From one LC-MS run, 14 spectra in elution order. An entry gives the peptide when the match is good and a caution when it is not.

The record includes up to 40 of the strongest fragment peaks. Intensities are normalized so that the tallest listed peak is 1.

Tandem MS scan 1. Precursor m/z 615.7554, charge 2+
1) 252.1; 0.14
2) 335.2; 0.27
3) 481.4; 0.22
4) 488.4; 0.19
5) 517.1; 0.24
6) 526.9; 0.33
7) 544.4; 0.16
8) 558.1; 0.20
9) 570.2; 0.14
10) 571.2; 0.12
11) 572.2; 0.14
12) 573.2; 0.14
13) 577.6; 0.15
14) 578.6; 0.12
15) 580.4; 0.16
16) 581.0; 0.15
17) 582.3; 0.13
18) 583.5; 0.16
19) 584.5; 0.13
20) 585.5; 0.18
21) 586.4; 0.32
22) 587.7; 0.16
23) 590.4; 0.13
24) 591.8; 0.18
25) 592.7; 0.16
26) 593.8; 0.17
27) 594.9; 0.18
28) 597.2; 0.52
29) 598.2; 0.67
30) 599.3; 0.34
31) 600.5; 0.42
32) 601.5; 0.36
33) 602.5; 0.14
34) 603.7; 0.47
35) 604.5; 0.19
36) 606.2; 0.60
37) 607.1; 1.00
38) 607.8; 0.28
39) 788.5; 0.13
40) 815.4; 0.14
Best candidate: VGVC[Carbamidomethyl]GGSC[Trioxidation]KRC[Carbamidomethyl]
Confidence: 35%
Peak annotations: {"335.2": "y2", "815.4": "y7", "488.4": "y8^2", "526.9": "b10^2", "607.1": "precursor-H2O^2"}

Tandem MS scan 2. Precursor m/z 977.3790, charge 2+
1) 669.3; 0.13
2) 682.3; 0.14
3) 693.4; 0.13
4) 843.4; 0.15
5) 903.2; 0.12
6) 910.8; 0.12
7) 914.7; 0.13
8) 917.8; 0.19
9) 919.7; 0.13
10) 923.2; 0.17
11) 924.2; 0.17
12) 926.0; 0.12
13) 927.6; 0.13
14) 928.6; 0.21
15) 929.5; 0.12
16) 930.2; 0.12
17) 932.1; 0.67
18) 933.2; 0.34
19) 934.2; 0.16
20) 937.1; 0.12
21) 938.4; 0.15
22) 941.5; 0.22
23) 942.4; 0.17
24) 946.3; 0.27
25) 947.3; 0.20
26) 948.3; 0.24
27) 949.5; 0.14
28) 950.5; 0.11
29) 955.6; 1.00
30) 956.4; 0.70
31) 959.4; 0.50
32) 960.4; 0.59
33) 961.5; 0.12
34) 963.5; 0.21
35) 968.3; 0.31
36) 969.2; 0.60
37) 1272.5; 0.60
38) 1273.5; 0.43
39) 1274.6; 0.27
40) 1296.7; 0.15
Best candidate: TTC[Carbamidomethyl]YRPSC[Carbamidomethyl]C[Carbamidomethyl]VSSC[Carbamidomethyl]C[Carbamidomethyl]R
Confidence: 60%
Peak annotations: {"669.3": "y5", "928.6": "y7", "1272.5": "y10", "682.3": "b5", "968.3": "precursor-H2O^2", "969.2": "precursor-NH3^2", "929.5": "y7 iso1", "1273.5": "y10 iso1"}

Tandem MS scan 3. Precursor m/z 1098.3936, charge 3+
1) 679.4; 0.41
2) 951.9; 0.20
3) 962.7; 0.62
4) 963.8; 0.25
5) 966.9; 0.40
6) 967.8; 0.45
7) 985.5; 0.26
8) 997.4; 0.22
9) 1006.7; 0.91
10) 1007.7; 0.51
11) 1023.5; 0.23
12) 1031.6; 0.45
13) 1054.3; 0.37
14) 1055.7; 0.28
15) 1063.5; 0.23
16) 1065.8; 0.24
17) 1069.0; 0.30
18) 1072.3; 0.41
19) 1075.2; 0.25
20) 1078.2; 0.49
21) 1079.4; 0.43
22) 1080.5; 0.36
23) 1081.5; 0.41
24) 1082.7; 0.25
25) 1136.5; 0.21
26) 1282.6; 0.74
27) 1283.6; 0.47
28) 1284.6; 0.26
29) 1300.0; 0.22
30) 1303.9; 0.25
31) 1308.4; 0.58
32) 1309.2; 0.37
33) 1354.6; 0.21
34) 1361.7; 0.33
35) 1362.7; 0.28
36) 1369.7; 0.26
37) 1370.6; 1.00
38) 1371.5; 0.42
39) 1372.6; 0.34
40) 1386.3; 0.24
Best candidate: TTC[Carbamidomethyl]C[Carbamidomethyl]RPSC[Carbamidomethyl]C[Carbamidomethyl]VSSC[Carbamidomethyl]C[Trioxidation]RPQC[Carbamidomethyl]C[Carbamidomethyl]QTTC[Carbamidomethyl]C[Carbamidomethyl]R
Confidence: 35%
Peak annotations: {"985.5": "y7", "1370.6": "y10", "1006.7": "y15^2", "1308.4": "y20^2", "1386.3": "y21^2", "679.4": "b5", "1023.5": "b8", "1282.6": "b10", "1369.7": "b11", "1075.2": "b17^2", "997.4": "y15-H2O^2", "962.7": "b15^2 or y14^2", "1283.6": "b10 iso1", "1371.5": "y10 iso1"}

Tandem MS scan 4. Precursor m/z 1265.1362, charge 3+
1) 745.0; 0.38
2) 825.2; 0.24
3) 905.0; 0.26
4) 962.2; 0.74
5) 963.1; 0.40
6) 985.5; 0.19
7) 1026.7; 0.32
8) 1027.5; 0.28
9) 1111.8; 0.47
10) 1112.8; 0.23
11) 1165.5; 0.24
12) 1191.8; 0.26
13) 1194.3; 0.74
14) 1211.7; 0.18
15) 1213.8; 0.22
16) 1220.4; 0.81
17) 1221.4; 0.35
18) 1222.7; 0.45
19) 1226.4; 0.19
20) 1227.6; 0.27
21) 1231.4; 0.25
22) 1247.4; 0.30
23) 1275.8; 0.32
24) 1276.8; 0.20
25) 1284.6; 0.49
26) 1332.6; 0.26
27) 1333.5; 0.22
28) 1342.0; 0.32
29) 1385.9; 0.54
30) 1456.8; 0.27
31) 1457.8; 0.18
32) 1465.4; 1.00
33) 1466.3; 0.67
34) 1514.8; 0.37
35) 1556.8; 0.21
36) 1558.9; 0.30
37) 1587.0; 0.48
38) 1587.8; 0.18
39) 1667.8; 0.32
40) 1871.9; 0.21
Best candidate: VNSC[Carbamidomethyl]C[Carbamidomethyl]GSVC[Carbamidomethyl]SDQGC[Carbamidomethyl]GLEN[Deamidated]C[Carbamidomethyl]C[Carbamidomethyl]RPSYC[Carbamidomethyl]QTTC[Carbamidomethyl]C[Carbamidomethyl]R
Confidence: 80%
Not ruled out: VNSC[Carbamidomethyl]C[Carbamidomethyl]GSVC[Carbamidomethyl]SDQ[Deamidated]GC[Carbamidomethyl]GLENC[Carbamidomethyl]C[Carbamidomethyl]RPSYC[Carbamidomethyl]QTTC[Carbamidomethyl]C[Carbamidomethyl]R (5%)
Species: Homo sapiens
Peak annotations under the best match: {"825.2": "y6", "985.5": "y7", "1332.6": "y10", "745.0": "y11^2", "905.0": "y13^2", "1026.7": "y15^2", "1191.8": "y18^2", "1220.4": "y19^2", "1284.6": "y20^2", "1342.0": "y21^2", "1385.9": "y22^2", "1465.4": "y23^2", "1514.8": "y24^2", "1558.9": "y25^2", "1587.0": "y26^2", "1165.5": "y28^3", "1194.3": "y29^3", "1226.4": "b11", "1231.4": "b21^2", "1211.7": "y19-H2O^2", "1456.8": "y23-H2O^2", "1111.8": "y17^2 or y27^3", "1333.5": "y10 iso1"}

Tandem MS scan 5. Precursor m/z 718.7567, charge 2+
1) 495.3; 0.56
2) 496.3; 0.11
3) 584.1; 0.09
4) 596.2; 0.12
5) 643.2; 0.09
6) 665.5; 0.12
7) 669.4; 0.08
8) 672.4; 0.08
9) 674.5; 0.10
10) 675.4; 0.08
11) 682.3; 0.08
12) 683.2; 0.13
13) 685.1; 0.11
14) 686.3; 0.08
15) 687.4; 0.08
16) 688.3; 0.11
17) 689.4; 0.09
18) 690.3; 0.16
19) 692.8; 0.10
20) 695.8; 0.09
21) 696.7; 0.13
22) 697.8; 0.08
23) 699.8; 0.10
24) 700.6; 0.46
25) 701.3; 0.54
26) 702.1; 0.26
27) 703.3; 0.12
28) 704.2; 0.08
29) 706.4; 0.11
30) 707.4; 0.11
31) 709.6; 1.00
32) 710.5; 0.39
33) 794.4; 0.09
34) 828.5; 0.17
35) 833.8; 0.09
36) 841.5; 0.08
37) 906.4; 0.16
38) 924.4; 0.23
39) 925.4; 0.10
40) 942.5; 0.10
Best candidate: unknown

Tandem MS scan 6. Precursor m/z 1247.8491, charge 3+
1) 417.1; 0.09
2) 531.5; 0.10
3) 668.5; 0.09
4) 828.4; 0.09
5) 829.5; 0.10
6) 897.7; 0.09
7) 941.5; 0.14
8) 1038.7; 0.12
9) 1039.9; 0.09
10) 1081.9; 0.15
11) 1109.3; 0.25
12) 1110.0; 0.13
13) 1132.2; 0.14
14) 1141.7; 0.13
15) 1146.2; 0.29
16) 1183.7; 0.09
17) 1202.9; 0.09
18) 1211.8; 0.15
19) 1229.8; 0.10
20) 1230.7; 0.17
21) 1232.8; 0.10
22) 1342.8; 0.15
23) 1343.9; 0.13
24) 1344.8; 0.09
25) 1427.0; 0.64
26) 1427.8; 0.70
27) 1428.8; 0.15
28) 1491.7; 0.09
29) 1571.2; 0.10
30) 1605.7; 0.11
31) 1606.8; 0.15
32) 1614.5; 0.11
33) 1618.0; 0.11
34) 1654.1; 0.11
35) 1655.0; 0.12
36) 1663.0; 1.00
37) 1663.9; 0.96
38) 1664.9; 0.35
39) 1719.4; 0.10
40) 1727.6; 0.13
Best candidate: C[Carbamidomethyl]QQPSC[Carbamidomethyl]Q[Deamidated]PAC[Carbamidomethyl]C[Carbamidomethyl]TTSC[Carbamidomethyl]C[Carbamidomethyl]RPSSSVSLLC[Carbamidomethyl]HPVC[Carbamidomethyl]R
Confidence: 20%
Not ruled out: C[Carbamidomethyl]QQPSC[Carbamidomethyl]QPAC[Carbamidomethyl]C[Carbamidomethyl]TTSC[Carbamidomethyl]C[Carbamidomethyl]RPSSSVSLLC[Carbamidomethyl]HPVC[Carbamidomethyl]R at M+1 (20%); C[Carbamidomethyl]QQPSC[Carbamidomethyl]QPAC[Carbamidomethyl]C[Carbamidomethyl]TTSC[Carbamidomethyl]C[Carbamidomethyl]R[Deamidated]PSSSVSLLC[Carbamidomethyl]HPVC[Carbamidomethyl]R (10%)
Peak annotations under the best match: {"531.5": "y4", "668.5": "y5", "828.4": "y6", "941.5": "y7", "1141.7": "y9", "1081.9": "y18^2", "1132.2": "y19^2", "1342.8": "y22^2", "1427.0": "y24^2", "1571.2": "y26^2", "1614.5": "y27^2", "1663.0": "y28^2", "1109.3": "y28^3", "1727.6": "y29^2", "417.1": "b3", "1655.0": "b28^2"}

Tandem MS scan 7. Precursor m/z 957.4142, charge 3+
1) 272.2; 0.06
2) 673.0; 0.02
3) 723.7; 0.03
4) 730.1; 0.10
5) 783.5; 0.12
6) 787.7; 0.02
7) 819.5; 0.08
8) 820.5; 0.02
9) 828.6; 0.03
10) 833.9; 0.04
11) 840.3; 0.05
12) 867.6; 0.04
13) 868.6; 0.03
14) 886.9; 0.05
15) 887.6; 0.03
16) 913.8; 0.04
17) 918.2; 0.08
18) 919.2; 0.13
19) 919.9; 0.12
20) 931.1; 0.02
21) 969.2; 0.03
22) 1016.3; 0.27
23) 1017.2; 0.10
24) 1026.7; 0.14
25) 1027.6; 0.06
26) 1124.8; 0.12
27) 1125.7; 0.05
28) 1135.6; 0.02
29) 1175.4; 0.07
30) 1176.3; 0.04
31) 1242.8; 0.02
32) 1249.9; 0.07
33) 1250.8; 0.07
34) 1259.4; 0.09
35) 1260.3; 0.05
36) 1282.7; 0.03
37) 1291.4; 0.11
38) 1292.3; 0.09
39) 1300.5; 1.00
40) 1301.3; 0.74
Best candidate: DPC[Carbamidomethyl]C[Carbamidomethyl]C[Carbamidomethyl]RPVTC[Carbamidomethyl]QTTVC[Carbamidomethyl]RPVTC[Trioxidation]VPR
Confidence: 40%
Peak annotations: {"272.2": "y2", "819.5": "y7", "1135.6": "y9", "886.9": "y21^3", "919.2": "y22^3", "1026.7": "b16^2", "1124.8": "b18^2", "1250.8": "b20^2", "1300.5": "b21^2", "918.2": "a7", "1291.4": "b21-H2O^2 or b21-NH3^2", "820.5": "y7 iso1"}

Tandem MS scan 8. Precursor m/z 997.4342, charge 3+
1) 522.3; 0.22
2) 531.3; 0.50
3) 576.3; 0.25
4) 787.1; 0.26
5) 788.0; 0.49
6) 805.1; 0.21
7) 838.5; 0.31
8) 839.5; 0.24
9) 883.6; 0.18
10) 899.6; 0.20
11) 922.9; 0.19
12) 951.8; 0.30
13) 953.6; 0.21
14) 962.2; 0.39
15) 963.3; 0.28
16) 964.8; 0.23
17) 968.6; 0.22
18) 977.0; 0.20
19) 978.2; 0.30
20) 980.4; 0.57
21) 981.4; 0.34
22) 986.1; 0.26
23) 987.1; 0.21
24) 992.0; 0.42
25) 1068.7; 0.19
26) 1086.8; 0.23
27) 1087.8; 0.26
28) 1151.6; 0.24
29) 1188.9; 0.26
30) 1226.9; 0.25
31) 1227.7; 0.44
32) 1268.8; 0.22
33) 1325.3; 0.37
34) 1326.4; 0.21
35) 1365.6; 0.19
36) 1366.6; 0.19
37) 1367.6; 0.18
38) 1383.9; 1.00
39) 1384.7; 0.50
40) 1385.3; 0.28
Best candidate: QPAC[Carbamidomethyl]C[Carbamidomethyl]TTSC[Carbamidomethyl]C[Carbamidomethyl]RPSSSVSLLC[Carbamidomethyl]RPVC[Trioxidation]R
Confidence: 35%
Peak annotations: {"522.3": "y4", "838.5": "y6", "951.8": "y7", "1151.6": "y9", "576.3": "y9^2", "805.1": "y14^2", "1086.8": "y18^2", "1365.6": "b11-NH3", "1366.6": "b11-NH3 iso1"}

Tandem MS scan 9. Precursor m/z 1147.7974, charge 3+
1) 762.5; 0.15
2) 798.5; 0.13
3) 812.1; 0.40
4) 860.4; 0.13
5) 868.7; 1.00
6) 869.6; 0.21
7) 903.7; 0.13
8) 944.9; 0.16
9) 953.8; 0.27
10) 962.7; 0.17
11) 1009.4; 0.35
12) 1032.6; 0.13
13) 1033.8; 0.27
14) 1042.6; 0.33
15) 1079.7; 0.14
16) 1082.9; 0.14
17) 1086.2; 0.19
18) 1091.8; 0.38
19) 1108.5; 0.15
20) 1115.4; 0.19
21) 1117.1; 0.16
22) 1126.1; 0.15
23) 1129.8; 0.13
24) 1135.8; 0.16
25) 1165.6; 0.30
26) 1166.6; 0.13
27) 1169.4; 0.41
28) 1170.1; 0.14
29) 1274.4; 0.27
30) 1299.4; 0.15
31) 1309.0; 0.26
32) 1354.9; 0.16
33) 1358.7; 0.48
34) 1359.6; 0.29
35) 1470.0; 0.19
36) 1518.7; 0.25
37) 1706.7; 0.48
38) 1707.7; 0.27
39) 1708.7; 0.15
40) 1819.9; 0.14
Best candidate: VSC[Carbamidomethyl]HTTC[Carbamidomethyl]YRPTC[Carbamidomethyl]VISTC[Carbamidomethyl]PRPLC[Carbamidomethyl]C[Carbamidomethyl]ASSC[Trioxidation]C[Carbamidomethyl]
Confidence: 35%
Peak annotations: {"1358.7": "y11", "1518.7": "y12", "1706.7": "y14", "1819.9": "y15", "1086.2": "y26^3", "1165.6": "b9", "762.5": "b12^2", "868.7": "b14^2", "962.7": "b16^2", "1042.6": "b17^2", "1169.4": "b19^2", "1274.4": "b21^2", "1470.0": "b24^2", "1009.4": "b8 or b25^3", "1166.6": "b9 iso1", "1359.6": "y11 iso1", "1707.7": "y14 iso1"}

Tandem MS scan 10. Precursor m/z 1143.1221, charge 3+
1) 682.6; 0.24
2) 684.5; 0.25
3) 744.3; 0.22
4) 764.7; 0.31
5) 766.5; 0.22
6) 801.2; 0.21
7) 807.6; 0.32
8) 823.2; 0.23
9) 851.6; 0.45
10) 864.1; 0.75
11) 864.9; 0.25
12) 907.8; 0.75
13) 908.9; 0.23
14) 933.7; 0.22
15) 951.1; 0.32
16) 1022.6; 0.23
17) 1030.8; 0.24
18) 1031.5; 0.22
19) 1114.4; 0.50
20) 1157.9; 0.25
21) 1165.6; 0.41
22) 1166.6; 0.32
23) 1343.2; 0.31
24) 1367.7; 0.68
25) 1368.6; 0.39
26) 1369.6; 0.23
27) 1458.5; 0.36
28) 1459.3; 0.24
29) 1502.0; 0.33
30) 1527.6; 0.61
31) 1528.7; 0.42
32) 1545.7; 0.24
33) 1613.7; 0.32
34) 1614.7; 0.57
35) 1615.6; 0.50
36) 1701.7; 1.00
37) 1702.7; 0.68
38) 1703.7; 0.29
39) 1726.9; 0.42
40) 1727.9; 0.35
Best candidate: VSC[Carbamidomethyl]HTTC[Carbamidomethyl]YRPTC[Trioxidation]VISSC[Carbamidomethyl]PRPLC[Carbamidomethyl]C[Carbamidomethyl]ASSC[Carbamidomethyl]C[Carbamidomethyl]
Confidence: 35%
Peak annotations: {"744.3": "y6", "1114.4": "y9", "1367.7": "y11", "684.5": "y11^2", "1527.6": "y12", "1614.7": "y13", "1701.7": "y14", "851.6": "y14^2", "1165.6": "b9", "682.6": "b11^2", "1613.7": "b13", "807.6": "b13^2", "1726.9": "b14", "864.1": "b14^2", "951.1": "b16^2", "1157.9": "b19^2", "1458.5": "b24^2", "1502.0": "b25^2", "907.8": "b15^2 or y15^2", "1030.8": "b26^3 or b17^2", "1166.6": "b9 iso1", "1368.6": "y11 iso1", "1528.7": "y12 iso1", "1615.6": "y13 iso1", "1702.7": "y14 iso1", "1727.9": "b14 iso1"}

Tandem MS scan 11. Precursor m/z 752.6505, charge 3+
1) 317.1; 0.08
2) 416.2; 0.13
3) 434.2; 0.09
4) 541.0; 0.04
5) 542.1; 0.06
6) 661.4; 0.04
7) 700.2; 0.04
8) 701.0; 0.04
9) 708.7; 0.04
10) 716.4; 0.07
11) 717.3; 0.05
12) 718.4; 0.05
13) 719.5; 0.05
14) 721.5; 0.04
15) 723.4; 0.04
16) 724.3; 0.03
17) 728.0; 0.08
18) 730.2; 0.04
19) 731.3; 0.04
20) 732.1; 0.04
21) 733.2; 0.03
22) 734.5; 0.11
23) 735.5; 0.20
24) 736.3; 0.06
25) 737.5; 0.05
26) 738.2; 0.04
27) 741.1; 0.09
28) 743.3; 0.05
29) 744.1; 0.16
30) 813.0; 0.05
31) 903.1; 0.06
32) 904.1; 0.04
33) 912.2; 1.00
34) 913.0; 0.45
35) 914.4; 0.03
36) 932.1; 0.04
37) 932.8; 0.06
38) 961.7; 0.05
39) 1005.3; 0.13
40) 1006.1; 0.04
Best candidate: SC[Carbamidomethyl]SVPTGPATTFC[Carbamidomethyl]SFDKSC[Trioxidation]R
Confidence: 35%
Peak annotations: {"700.2": "y11^2", "735.5": "y12^2", "813.0": "y14^2", "912.2": "y16^2", "1005.3": "y18^2", "434.2": "b4", "317.1": "b3-H2O", "416.2": "b4-H2O"}

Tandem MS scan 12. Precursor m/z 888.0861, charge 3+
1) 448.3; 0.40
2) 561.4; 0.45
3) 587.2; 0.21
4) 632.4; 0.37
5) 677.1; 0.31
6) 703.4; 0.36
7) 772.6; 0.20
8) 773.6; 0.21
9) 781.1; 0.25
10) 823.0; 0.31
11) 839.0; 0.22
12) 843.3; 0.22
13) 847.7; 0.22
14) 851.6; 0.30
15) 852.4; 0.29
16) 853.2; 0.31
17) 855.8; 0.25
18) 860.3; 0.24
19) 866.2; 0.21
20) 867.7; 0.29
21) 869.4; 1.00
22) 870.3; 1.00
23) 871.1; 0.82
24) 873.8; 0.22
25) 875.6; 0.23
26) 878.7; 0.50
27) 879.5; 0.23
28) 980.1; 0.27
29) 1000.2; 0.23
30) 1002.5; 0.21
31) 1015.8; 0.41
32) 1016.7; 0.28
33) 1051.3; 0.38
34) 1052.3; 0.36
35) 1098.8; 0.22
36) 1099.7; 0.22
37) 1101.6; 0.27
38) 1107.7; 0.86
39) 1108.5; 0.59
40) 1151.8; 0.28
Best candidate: C[Carbamidomethyl]QNSKLEAAVAQSEQQGEAALSDAR at M+1
Confidence: 35%
Not ruled out: C[Carbamidomethyl]QNSKLEAAVAQSEQQ[Deamidated]GEAALSDAR (20%); C[Carbamidomethyl]QNSKLEAAVAQSEQ[Deamidated]QGEAALSDAR (15%); C[Carbamidomethyl]QNSKLEAAVAQ[Deamidated]SEQQGEAALSDAR (10%)
Peak annotations under the best match: {"448.3": "y4", "561.4": "y5", "632.4": "y6", "703.4": "y7", "781.1": "y15^2", "866.2": "y17^2", "860.3": "b7", "1002.5": "b9", "1101.6": "b10", "587.2": "b11^2", "823.0": "b15^2", "980.1": "b18^2", "1015.8": "b19^2", "1051.3": "b20^2", "1107.7": "b21^2"}

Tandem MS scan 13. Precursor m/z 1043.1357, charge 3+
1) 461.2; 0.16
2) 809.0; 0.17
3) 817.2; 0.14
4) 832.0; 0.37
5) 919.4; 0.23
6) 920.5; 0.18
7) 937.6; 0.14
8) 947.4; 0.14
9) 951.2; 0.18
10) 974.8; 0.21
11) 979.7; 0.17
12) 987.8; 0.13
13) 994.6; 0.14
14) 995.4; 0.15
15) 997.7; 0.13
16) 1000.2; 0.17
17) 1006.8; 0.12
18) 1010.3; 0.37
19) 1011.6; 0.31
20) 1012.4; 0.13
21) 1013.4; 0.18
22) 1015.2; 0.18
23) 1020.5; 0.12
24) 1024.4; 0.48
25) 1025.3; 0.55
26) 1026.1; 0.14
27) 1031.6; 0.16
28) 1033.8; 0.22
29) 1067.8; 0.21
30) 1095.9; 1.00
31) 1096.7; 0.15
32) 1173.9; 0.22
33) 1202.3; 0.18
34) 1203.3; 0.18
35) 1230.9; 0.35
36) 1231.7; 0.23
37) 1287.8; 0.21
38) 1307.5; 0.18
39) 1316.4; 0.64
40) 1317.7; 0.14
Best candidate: unknown

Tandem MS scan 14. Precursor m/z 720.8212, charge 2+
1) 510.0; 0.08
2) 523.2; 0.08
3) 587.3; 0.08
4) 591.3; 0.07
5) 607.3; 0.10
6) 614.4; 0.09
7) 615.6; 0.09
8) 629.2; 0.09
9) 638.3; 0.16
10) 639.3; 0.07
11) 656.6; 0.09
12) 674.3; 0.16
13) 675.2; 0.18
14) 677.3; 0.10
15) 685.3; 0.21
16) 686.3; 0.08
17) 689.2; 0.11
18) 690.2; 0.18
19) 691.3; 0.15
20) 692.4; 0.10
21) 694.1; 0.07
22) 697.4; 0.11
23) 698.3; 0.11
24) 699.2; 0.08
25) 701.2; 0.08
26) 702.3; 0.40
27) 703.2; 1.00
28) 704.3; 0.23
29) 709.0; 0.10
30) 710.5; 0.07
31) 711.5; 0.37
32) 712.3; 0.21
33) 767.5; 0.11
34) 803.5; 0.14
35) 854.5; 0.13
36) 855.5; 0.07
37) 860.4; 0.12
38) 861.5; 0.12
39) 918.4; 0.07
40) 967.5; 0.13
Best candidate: LGC[Carbamidomethyl]PYVLDPEDY
Confidence: 65%
Peak annotations: {"523.2": "y4", "638.3": "y5", "591.3": "b5", "690.2": "b6", "803.5": "b7", "918.4": "b8", "711.5": "precursor-H2O^2", "639.3": "y5 iso1"}

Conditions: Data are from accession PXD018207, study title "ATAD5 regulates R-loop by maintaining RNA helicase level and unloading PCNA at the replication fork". The sample under study is from Homo sapiens. The sample: strain: HEK293T; material: nuclear extract; extract: Strep-Tactin pull-down. Digestion protease: trypsin. Tandem mass spectra were obtained on Orbitrap Fusion Lumos by means of CID fragmentation. Low-resolution MS/MS; allow 0.5 m/z on fragment masses.